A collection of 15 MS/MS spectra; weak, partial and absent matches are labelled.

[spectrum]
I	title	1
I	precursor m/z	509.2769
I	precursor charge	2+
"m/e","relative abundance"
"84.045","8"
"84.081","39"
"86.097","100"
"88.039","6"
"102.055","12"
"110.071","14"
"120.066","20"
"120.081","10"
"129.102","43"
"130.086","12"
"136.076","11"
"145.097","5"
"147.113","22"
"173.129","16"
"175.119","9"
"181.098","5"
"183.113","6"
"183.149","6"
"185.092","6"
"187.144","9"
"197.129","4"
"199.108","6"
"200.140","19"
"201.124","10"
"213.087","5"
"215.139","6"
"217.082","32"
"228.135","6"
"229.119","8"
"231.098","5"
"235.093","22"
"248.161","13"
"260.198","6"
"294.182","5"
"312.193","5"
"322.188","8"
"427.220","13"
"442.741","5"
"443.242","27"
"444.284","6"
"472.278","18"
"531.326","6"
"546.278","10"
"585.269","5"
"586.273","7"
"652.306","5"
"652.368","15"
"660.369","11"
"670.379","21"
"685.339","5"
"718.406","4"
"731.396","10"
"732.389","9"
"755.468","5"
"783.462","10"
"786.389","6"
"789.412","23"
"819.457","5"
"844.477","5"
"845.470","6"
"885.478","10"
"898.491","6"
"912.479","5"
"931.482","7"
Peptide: TVENLLIN(deam)T
Reliability: very strong, 99%
Also possible: none
Modifications: deamidation on N8; Error: +0.3 ppm
Labelled peaks:
| m/z | ion |
|---|---|
| 84.045 | immonium E-H2O |
| 86.097 | immonium L/I |
| 102.055 | y1-H2O |
| 120.066 | y1 |
| 173.129 | a2 |
| 183.113 | b2-H2O |
| 201.124 | b2 |
| 217.082 | y2-H2O |
| 235.093 | y2 |
| 652.368 | b6-H2O |
| 670.379 | b6 |
| 755.468 | a7 |
| 783.462 | b7 |
| 898.491 | b8 |

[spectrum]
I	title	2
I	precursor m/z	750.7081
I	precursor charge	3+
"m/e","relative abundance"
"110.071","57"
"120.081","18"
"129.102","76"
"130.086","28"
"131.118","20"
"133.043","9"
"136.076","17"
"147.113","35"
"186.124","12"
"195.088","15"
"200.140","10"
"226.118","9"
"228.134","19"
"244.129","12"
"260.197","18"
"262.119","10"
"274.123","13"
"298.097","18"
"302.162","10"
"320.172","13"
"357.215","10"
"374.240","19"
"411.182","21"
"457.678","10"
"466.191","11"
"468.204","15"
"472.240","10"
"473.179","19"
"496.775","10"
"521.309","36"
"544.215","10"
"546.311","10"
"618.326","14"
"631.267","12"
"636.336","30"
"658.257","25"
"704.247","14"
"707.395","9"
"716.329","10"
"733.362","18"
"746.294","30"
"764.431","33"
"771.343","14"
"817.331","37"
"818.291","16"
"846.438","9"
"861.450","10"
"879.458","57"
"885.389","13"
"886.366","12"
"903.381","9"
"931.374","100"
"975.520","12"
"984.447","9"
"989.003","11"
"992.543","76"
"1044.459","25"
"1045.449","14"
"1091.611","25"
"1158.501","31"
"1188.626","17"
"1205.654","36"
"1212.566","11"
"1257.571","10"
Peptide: IC(cam)HGYDANLNVLDKDFNLK with an M+1 precursor
Reliability: very strong, 99%
Also possible: none
Modifications: carbamidomethylation on C2
Labelled peaks:
| m/z | ion |
|---|---|
| 110.071 | immonium H |
| 120.081 | immonium F |
| 129.102 | y1-H2O |
| 130.086 | y1-NH3 |
| 133.043 | immonium C(cam) |
| 136.076 | immonium Y |
| 147.113 | y1 |
| 195.088 | int HG |
| 200.140 | int NL-CO |
| 228.134 | int NL |
| 244.129 | int DK |
| 260.197 | y2 |
| 262.119 | int FN |
| 274.123 | b2 |
| 298.097 | int C(cam)H |
| 357.215 | y3-NH3 |
| 374.240 | y3 |
| 411.182 | b3 |
| 457.678 | b8-NH3²⁺ |
| 466.191 | b8²⁺ |
| 468.204 | b4 |
| 472.240 | int LDKD |
| 473.179 | int HGYD |
| 496.775 | y8²⁺ |
| 521.309 | y4 |
| 546.311 | y9²⁺ |
| 618.326 | y5-H2O |
| 631.267 | b5 |
| 636.336 | y5 |
| 746.294 | b6 |
| 764.431 | y6 |
| 817.331 | b7 |
| 861.450 | y7-H2O |
| 879.458 | y7 |
| 903.381 | a8 |
| 931.374 | b8 |
| 975.520 | y8-NH3 |
| 992.543 | y8 |
| 1044.459 | b9 |
| 1045.449 | b9 13C |
| 1091.611 | y9 |
| 1158.501 | b10 |
| 1188.626 | y10-NH3 |
| 1205.654 | y10 |
| 1257.571 | b11 |

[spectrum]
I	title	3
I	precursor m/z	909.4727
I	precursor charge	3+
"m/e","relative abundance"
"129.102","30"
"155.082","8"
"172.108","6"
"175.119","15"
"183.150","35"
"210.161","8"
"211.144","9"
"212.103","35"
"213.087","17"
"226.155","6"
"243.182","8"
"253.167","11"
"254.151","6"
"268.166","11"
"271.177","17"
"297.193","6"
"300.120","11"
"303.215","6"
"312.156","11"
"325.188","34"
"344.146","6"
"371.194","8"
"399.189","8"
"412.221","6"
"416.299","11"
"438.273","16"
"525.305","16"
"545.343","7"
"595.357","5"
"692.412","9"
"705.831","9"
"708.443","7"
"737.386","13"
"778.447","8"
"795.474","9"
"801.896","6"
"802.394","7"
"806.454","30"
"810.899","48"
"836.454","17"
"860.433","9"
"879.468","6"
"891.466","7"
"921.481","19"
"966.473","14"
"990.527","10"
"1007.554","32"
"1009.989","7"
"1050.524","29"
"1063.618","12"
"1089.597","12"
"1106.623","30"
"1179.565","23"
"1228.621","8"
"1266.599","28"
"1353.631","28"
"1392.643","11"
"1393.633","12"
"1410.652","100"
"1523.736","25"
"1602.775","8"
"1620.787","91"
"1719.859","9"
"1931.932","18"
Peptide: (ac)-KVPN(deam)ILSPDVPIGSSEEDNFEIKR
Reliability: very strong, 99%
Also possible: none
Modifications: acetylation on the N-terminus and deamidation on N4; Error: +5.6 ppm
Labelled peaks:
| m/z | ion |
|---|---|
| 175.119 | y1 |
| 183.150 | int PI-CO |
| 211.144 | int PI |
| 213.087 | int PN(deam) |
| 268.166 | int PIG |
| 300.120 | int SPD |
| 303.215 | y2 |
| 312.156 | int VPN(deam) |
| 399.189 | int SPDV |
| 416.299 | y3 |
| 545.343 | y4 |
| 692.412 | y5 |
| 705.831 | y12²⁺ |
| 801.896 | y14-H2O²⁺ |
| 802.394 | y14-H2O²⁺ 13C |
| 806.454 | y6 |
| 810.899 | y14²⁺ |
| 860.433 | y15²⁺ |
| 921.481 | y7 |
| 966.473 | y17²⁺ |
| 1009.989 | y18²⁺ |
| 1050.524 | y8 |
| 1179.565 | y9 |
| 1266.599 | y10 |
| 1353.631 | y11 |
| 1392.643 | y12-H2O |
| 1393.633 | y12-NH3 |
| 1410.652 | y12 |
| 1523.736 | y13 |
| 1602.775 | y14-H2O |
| 1620.787 | y14 |
| 1719.859 | y15 |
| 1931.932 | y17 |

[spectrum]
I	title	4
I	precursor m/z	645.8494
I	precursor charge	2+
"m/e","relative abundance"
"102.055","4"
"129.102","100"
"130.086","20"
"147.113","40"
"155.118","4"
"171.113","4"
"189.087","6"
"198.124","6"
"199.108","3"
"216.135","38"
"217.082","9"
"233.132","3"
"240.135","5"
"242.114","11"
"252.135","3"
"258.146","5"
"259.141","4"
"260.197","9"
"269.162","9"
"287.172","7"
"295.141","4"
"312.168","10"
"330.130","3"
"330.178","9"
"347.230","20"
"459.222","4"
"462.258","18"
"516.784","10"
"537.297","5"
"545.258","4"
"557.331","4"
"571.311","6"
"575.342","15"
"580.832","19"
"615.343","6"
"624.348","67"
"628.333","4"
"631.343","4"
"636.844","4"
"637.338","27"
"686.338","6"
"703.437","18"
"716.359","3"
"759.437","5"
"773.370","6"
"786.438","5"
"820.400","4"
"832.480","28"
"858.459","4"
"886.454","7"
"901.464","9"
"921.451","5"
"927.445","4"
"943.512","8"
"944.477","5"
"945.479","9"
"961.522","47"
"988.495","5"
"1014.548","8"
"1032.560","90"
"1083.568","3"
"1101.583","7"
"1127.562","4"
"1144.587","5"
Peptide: (ac)-SKAEEKIDSIK with an M+1 precursor
Reliability: very strong, 99%
Also possible: none
Modifications: acetylation on the N-terminus
Labelled peaks:
| m/z | ion |
|---|---|
| 102.055 | a1 |
| 129.102 | y1-H2O |
| 130.086 | y1-NH3 |
| 147.113 | y1 |
| 240.135 | b2-H2O |
| 258.146 | b2 |
| 260.197 | y2 |
| 330.130 | int AEE |
| 347.230 | y3 |
| 462.258 | y4 |
| 516.784 | y9²⁺ |
| 557.331 | y5-H2O |
| 575.342 | y5 |
| 580.832 | y10²⁺ |
| 636.844 | p-NH3²⁺ |
| 637.338 | p-NH3²⁺ 13C |
| 703.437 | y6 |
| 832.480 | y7 |
| 943.512 | y8-H2O |
| 961.522 | y8 |
| 1014.548 | y9-H2O |
| 1032.560 | y9 |

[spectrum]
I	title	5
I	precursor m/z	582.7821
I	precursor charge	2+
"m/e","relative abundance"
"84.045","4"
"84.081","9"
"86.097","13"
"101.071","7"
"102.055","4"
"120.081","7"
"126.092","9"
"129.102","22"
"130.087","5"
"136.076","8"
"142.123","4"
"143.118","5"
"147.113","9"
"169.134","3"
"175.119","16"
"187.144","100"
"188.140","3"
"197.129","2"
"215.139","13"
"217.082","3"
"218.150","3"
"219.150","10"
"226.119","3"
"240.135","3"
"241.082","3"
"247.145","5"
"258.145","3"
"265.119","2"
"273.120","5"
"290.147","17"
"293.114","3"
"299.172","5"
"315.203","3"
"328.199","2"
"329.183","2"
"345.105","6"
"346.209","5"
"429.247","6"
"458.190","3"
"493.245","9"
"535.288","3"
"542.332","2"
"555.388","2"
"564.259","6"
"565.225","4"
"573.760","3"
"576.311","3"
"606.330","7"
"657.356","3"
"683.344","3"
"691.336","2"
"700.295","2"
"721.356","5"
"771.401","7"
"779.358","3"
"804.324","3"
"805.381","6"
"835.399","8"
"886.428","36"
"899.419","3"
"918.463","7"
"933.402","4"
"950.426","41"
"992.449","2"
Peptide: TIDNDIM(ox)QAK
Reliability: very strong, 99%
Also possible: none
Modifications: oxidation on M7; Error: +0.4 ppm
Labelled peaks:
| m/z | ion |
|---|---|
| 84.045 | immonium Q-NH3 |
| 84.081 | immonium K-NH3 |
| 86.097 | immonium L/I |
| 101.071 | immonium Q |
| 129.102 | y1-H2O |
| 130.087 | y1-NH3 |
| 147.113 | y1 |
| 187.144 | a2 |
| 197.129 | b2-H2O |
| 215.139 | b2 |
| 218.150 | y2 |
| 328.199 | y3-H2O |
| 329.183 | y3-NH3 |
| 345.105 | int DND |
| 346.209 | y3 |
| 429.247 | y4-CH4SO |
| 458.190 | int IDND |
| 493.245 | y4 |
| 542.332 | y5-CH4SO |
| 606.330 | y5 |
| 657.356 | y6-CH4SO |
| 721.356 | y6 |
| 771.401 | y7-CH4SO |
| 835.399 | y7 |
| 886.428 | y8-CH4SO |
| 933.402 | y8-NH3 |
| 950.426 | y8 |

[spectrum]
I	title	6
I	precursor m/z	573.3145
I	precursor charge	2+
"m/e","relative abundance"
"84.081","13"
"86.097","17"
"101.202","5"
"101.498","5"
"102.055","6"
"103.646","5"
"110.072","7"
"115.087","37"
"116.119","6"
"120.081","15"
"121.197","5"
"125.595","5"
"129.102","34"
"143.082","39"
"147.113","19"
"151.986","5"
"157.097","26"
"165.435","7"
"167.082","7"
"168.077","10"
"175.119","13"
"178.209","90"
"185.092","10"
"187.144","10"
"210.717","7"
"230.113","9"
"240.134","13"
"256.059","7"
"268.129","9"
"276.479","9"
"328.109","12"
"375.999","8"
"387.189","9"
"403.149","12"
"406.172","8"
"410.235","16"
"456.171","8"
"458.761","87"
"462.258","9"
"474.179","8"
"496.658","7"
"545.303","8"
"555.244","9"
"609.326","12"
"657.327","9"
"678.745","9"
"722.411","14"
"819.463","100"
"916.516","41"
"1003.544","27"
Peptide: (ac)-VSPPLFDSLK with an M+1 precursor
Reliability: strong, 90%
Also possible: none
Modifications: acetylation on the N-terminus
Labelled peaks:
| m/z | ion |
|---|---|
| 84.081 | immonium K-NH3 |
| 86.097 | immonium L/I |
| 120.081 | immonium F |
| 129.102 | y1-H2O |
| 147.113 | y1 |
| 157.097 | int SP-CO |
| 167.082 | int SP-H2O |
| 185.092 | int SP |
| 410.235 | y7²⁺ |
| 458.761 | y8²⁺ |
| 462.258 | y4 |
| 609.326 | y5 |
| 657.327 | int PPLFDS |
| 722.411 | y6 |
| 819.463 | y7 |
| 916.516 | y8 |
| 1003.544 | y9 |

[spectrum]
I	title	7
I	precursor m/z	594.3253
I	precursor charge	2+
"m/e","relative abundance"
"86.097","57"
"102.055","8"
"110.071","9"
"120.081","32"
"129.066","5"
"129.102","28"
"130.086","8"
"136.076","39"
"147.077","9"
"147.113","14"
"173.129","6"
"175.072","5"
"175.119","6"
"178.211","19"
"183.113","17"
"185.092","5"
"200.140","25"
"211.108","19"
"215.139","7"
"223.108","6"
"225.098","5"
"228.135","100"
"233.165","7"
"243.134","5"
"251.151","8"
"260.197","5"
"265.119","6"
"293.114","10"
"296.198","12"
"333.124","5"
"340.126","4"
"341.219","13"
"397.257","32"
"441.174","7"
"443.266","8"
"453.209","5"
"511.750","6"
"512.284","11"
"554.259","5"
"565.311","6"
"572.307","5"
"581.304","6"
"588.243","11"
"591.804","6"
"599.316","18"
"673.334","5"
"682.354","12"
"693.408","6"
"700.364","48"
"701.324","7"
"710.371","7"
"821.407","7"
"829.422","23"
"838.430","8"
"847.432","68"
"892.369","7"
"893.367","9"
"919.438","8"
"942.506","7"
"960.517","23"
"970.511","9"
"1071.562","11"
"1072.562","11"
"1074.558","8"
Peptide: LNIFTSN(deam)HLK
Reliability: very strong, 99%
Also possible: none
Modifications: deamidation on N7; Error: +1.2 ppm
Labelled peaks:
| m/z | ion |
|---|---|
| 86.097 | immonium L/I |
| 110.071 | immonium H |
| 120.081 | immonium F |
| 129.102 | y1-H2O |
| 130.086 | y1-NH3 |
| 147.113 | y1 |
| 200.140 | a2 |
| 211.108 | b2-NH3 |
| 228.135 | b2 |
| 251.151 | int HL |
| 260.197 | y2 |
| 340.126 | int SN(deam)H |
| 341.219 | b3 |
| 397.257 | y3 |
| 441.174 | int TSN(deam)H |
| 453.209 | int SN(deam)HL |
| 512.284 | y4 |
| 572.307 | b5-NH3 |
| 581.304 | y5-H2O |
| 599.316 | y5 |
| 682.354 | y6-H2O |
| 700.364 | y6 |
| 829.422 | y7-H2O |
| 847.432 | y7 |
| 942.506 | y8-H2O |
| 960.517 | y8 |
| 1074.558 | y9 |

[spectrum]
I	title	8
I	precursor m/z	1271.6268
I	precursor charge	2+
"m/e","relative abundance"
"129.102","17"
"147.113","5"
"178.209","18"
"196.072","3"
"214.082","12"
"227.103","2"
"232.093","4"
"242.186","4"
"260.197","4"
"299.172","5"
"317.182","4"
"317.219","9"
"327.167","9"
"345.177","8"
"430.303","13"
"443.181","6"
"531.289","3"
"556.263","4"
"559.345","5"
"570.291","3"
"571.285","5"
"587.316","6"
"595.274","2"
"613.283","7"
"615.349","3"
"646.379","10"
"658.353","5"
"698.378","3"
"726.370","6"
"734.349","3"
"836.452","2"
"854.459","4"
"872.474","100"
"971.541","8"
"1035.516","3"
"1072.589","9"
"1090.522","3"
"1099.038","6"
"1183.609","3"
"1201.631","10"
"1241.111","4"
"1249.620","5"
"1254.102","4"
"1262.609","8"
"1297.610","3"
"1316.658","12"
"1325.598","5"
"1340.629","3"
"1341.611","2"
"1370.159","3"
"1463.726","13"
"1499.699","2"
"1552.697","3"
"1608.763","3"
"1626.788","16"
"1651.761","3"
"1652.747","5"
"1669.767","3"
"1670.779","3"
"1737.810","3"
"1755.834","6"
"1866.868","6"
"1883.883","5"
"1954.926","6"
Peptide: no peptide assigned

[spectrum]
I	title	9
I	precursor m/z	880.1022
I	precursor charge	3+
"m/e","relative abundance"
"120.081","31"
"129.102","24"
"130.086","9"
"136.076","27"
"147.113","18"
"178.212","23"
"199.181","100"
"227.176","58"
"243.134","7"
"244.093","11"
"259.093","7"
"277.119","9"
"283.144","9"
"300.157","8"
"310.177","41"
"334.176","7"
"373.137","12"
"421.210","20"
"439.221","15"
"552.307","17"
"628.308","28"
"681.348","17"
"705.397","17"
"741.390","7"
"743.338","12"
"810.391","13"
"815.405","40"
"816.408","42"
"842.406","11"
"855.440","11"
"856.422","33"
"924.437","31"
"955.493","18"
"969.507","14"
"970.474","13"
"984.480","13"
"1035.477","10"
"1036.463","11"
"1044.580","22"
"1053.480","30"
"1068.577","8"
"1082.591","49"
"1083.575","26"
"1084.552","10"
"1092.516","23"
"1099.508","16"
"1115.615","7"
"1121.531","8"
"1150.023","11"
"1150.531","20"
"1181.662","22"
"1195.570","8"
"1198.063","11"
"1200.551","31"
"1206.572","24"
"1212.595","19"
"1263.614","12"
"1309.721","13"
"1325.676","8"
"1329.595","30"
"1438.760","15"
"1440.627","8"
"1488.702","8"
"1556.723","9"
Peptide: ILLN(deam)NRIEDVQEFENEELEYK
Reliability: strong, 85%
Also possible: ILLNN(deam)RIEDVQEFENEELEYK, very weak, 15%
Modifications: deamidation on N4; Error: +1.4 ppm
Labelled peaks under the best match:
| m/z | ion |
|---|---|
| 120.081 | immonium F |
| 129.102 | y1-H2O |
| 130.086 | y1-NH3 |
| 136.076 | immonium Y |
| 147.113 | y1 |
| 199.181 | a2 |
| 227.176 | b2 |
| 243.134 | int IE |
| 244.093 | int EN |
| 259.093 | int EE |
| 277.119 | int EF |
| 310.177 | y2 |
| 373.137 | int ENE |
| 421.210 | y3-H2O |
| 439.221 | y3 |
| 552.307 | y4 |
| 681.348 | y5 |
| 810.391 | y6 |
| 842.406 | y20³⁺ |
| 924.437 | y7 |
| 970.474 | b16-H2O²⁺ |
| 1036.463 | y8-NH3 |
| 1053.480 | y8 |
| 1082.591 | b9 |
| 1092.516 | y17²⁺ |
| 1150.023 | y18²⁺ |
| 1150.531 | y18²⁺ 13C |
| 1181.662 | b10 |
| 1198.063 | y19-NH3²⁺ |
| 1200.551 | y9 |
| 1206.572 | y19²⁺ |
| 1309.721 | b11 |
| 1329.595 | y10 |
| 1438.760 | b12 |
| 1440.627 | y11-NH3 |
| 1556.723 | y12 |

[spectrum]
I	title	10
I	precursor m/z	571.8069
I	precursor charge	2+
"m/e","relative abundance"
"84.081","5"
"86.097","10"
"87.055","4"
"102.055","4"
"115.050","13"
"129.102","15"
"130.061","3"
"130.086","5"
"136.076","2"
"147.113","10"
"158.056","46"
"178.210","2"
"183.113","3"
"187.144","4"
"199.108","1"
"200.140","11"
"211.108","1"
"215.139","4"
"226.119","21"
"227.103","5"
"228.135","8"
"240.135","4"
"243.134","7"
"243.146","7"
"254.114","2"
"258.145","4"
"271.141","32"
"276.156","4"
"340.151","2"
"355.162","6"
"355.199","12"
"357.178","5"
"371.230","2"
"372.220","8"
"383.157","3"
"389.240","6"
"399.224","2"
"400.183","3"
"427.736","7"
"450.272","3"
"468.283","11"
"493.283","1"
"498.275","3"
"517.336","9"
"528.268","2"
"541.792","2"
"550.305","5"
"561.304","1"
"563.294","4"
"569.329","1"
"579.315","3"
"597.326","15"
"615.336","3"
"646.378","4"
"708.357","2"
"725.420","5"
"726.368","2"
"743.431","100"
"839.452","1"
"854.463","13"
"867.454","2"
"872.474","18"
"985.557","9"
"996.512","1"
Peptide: (ac)-N(deam)LEPEKLEK
Reliability: moderate, 70%
Also possible: (ac)-NLEPEKLEK with an M+1 precursor, very weak, 20%
Labelled peaks under the best match:
| m/z | ion |
|---|---|
| 84.081 | immonium K-NH3 |
| 86.097 | immonium L/I |
| 102.055 | immonium E |
| 129.102 | y1-H2O |
| 130.086 | y1-NH3 |
| 147.113 | y1 |
| 199.108 | int EP-CO |
| 227.103 | int EP |
| 243.134 | a2 |
| 258.145 | y2-H2O |
| 276.156 | y2 |
| 355.199 | int PEK |
| 371.230 | y3-H2O |
| 372.220 | y6²⁺ |
| 389.240 | y3 |
| 427.736 | y7-H2O²⁺ |
| 468.283 | int PEKL |
| 493.283 | y8²⁺ |
| 517.336 | y4 |
| 597.326 | int PEKLE |
| 646.378 | y5 |
| 725.420 | y6-H2O |
| 743.431 | y6 |
| 839.452 | a7 |
| 854.463 | y7-H2O |
| 867.454 | b7 |
| 872.474 | y7 |
| 985.557 | y8 |

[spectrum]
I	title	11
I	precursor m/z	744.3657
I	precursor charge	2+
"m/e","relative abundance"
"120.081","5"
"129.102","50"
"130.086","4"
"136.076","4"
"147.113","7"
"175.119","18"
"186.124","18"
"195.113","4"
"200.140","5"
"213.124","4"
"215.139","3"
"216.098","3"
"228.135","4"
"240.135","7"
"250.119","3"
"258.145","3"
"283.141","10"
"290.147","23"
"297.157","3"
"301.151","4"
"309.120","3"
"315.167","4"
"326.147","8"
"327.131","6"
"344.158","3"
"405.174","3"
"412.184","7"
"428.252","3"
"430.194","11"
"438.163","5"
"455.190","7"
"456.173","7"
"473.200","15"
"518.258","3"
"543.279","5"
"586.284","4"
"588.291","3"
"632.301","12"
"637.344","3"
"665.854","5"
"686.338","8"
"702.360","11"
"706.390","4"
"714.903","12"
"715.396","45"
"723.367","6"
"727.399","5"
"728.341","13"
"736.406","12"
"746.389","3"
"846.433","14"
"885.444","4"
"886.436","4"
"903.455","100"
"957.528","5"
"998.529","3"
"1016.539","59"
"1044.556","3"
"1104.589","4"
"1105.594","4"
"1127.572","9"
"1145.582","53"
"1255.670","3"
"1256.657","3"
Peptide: (ac)-DGKEIGTINLDDR
Reliability: strong, 90%
Also possible: none
Modifications: acetylation on the N-terminus; Error: -6.4 ppm
Labelled peaks:
| m/z | ion |
|---|---|
| 175.119 | y1 |
| 186.124 | int GK |
| 200.140 | int IN-CO |
| 215.139 | int TI |
| 228.135 | int IN |
| 240.135 | int KE-H2O |
| 258.145 | int KE |
| 290.147 | y2 |
| 315.167 | a3 |
| 405.174 | y3 |
| 428.252 | int GKEI |
| 518.258 | y4 |
| 632.301 | y5 |
| 637.344 | y11²⁺ |
| 665.854 | y12²⁺ |
| 846.433 | y7 |
| 885.444 | y8-H2O |
| 886.436 | y8-NH3 |
| 903.455 | y8 |
| 998.529 | y9-H2O |
| 1016.539 | y9 |
| 1127.572 | y10-H2O |
| 1145.582 | y10 |
| 1255.670 | y11-H2O |
| 1256.657 | y11-NH3 |

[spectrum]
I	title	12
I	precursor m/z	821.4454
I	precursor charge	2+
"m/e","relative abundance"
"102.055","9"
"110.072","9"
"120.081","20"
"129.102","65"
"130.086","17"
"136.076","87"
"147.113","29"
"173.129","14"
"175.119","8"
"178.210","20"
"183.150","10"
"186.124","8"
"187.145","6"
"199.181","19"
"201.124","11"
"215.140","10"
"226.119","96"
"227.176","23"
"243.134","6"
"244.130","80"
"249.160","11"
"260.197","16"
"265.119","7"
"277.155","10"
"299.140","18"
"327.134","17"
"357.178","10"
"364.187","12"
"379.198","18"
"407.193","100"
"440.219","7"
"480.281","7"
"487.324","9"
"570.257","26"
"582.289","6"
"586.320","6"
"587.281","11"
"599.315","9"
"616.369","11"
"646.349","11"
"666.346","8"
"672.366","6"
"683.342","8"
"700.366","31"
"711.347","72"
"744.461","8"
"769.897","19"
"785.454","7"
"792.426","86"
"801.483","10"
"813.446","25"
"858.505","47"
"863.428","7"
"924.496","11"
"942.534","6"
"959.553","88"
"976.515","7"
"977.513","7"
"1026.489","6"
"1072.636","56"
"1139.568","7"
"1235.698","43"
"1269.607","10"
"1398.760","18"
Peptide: (ac)-SIYYITGGKENILK with an M+1 precursor
Reliability: strong, 90%
Also possible: none
Modifications: acetylation on the N-terminus
Labelled peaks:
| m/z | ion |
|---|---|
| 102.055 | a1 |
| 129.102 | y1-H2O |
| 130.086 | y1-NH3 |
| 136.076 | immonium Y |
| 147.113 | y1 |
| 215.140 | a2 |
| 243.134 | b2 |
| 260.197 | y2 |
| 357.178 | int ENI |
| 440.219 | int IYY |
| 480.281 | y9²⁺ |
| 487.324 | y4 |
| 616.369 | y5 |
| 744.461 | y6 |
| 801.483 | y7 |
| 858.505 | y8 |
| 942.534 | y9-NH3 |
| 959.553 | y9 |
| 1072.636 | y10 |
| 1235.698 | y11 |
| 1398.760 | y12 |

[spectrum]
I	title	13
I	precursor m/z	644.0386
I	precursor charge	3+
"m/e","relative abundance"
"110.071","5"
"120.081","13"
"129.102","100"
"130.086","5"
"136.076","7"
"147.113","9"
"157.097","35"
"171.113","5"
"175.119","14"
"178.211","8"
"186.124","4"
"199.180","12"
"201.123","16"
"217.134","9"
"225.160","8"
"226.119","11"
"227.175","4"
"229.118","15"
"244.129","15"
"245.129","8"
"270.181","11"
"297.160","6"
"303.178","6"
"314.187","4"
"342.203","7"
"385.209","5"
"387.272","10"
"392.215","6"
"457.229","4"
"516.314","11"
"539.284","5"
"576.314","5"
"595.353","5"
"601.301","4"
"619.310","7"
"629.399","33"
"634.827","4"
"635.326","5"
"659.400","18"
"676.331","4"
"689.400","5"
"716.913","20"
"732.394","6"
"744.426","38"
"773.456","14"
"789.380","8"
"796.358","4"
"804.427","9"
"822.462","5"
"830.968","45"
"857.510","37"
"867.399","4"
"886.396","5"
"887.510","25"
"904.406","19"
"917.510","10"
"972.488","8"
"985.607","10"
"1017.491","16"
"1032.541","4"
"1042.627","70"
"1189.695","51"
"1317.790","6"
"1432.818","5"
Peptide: (ac)-IIDIDKFGKIDLEIVR with an M+1 precursor
Reliability: very strong, 99%
Also possible: none
Modifications: acetylation on the N-terminus
Labelled peaks:
| m/z | ion |
|---|---|
| 120.081 | immonium F |
| 175.119 | y1 |
| 186.124 | int GK |
| 201.123 | int ID-CO |
| 229.118 | int ID |
| 244.129 | int DK |
| 342.203 | int IDI |
| 387.272 | y3 |
| 457.229 | int IDID |
| 516.314 | y4 |
| 595.353 | y10²⁺ |
| 629.399 | y5 |
| 659.400 | y11²⁺ |
| 716.913 | y12²⁺ |
| 744.426 | y6 |
| 773.456 | y13²⁺ |
| 822.462 | y14-NH3²⁺ |
| 830.968 | y14²⁺ |
| 857.510 | y7 |
| 985.607 | y8 |
| 1042.627 | y9 |
| 1189.695 | y10 |
| 1317.790 | y11 |
| 1432.818 | y12 |

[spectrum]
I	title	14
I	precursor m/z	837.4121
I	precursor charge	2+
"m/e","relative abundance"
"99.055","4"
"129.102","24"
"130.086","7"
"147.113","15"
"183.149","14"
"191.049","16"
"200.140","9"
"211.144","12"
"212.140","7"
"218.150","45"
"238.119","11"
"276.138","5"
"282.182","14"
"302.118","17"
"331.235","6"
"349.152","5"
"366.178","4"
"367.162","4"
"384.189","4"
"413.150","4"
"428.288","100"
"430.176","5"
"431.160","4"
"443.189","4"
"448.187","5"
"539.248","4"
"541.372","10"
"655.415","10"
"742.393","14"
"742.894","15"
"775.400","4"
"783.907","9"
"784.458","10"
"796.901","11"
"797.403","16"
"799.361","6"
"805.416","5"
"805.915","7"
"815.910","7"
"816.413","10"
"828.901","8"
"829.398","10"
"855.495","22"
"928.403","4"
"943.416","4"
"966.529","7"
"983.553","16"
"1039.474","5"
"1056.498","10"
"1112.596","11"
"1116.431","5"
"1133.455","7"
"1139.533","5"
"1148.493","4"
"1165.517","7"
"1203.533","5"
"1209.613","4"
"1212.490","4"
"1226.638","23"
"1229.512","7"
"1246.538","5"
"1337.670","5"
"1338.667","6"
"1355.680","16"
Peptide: (ac)-M(ox)KENEQAENLPIAK with an M+1 precursor
Reliability: very strong, 98%
Also possible: none
Modifications: acetylation on the N-terminus and oxidation on M1
Labelled peaks:
| m/z | ion |
|---|---|
| 129.102 | y1-H2O |
| 130.086 | y1-NH3 |
| 147.113 | y1 |
| 183.149 | int LP-CO |
| 200.140 | y2-H2O |
| 211.144 | int LP |
| 218.150 | y2 |
| 282.182 | int PIA |
| 331.235 | y3 |
| 428.288 | y4 |
| 443.189 | int NEQA |
| 541.372 | y5 |
| 655.415 | y6 |
| 742.393 | y13²⁺ |
| 742.894 | y13²⁺ 13C |
| 784.458 | y7 |
| 855.495 | y8 |
| 966.529 | y9-NH3 |
| 983.553 | y9 |
| 1112.596 | y10 |
| 1209.613 | y11-NH3 |
| 1226.638 | y11 |
| 1337.670 | y12-H2O |
| 1338.667 | y12-NH3 |
| 1355.680 | y12 |

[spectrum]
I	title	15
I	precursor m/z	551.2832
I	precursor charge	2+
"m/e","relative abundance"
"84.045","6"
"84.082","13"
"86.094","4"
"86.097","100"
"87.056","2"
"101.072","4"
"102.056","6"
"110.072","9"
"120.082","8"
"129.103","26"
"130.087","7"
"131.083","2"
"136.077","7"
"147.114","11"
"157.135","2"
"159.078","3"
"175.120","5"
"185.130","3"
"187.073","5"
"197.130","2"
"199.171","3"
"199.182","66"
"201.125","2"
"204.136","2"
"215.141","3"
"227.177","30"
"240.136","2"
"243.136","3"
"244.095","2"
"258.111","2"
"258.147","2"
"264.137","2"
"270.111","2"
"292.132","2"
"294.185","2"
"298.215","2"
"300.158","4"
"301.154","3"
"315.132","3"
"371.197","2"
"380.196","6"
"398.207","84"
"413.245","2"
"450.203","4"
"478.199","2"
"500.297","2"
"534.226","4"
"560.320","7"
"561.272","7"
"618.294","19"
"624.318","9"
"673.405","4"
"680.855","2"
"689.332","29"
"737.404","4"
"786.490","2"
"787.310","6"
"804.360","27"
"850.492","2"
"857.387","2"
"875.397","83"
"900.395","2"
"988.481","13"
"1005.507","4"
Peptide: LLEGDNQR(cit)R
Reliability: moderate, 80%
Also possible: none of these, very weak, 20%
Labelled peaks:
| m/z | ion |
|---|---|
| 84.045 | immonium E-H2O |
| 86.097 | immonium L/I |
| 87.056 | immonium N |
| 101.072 | immonium Q |
| 102.056 | immonium E |
| 159.078 | int EG-CO |
| 175.120 | y1 |
| 187.073 | int EG |
| 199.182 | a2 |
| 215.141 | int LE-CO |
| 227.177 | b2 |
| 243.136 | int LE |
| 300.158 | int LEG |
| 413.245 | b4 |
| 689.332 | y5 |
| 857.387 | y7-H2O |
| 875.397 | y7 |
| 988.481 | y8 |

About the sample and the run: The sample derives from Borreliella burgdorferi. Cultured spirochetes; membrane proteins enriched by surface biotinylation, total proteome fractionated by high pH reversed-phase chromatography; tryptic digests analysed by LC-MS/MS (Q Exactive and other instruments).